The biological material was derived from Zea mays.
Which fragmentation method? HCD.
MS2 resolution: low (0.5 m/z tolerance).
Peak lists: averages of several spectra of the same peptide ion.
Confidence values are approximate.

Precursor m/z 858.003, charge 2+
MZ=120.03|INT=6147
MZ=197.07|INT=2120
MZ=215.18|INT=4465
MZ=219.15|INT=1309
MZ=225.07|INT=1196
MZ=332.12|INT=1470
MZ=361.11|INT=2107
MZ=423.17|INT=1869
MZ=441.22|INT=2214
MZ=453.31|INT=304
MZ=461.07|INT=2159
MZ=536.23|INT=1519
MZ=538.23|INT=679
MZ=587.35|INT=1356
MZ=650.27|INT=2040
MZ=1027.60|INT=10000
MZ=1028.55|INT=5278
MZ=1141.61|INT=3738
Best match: ELAFLNPELTIILTK
Probability correct: 0.90
PTMs: none
Calculated monoisotopic mass: 1713.9917 Da
Backbone bonds with an ion: 5 of 14
Peak identities:
  361.11 y3
  587.35 y5
  1027.60 y9
  1141.61 y10
  461.07 b4
  225.07 b2-H2O
  215.18 a2
  120.03 F immonium
  1028.55 y9 13C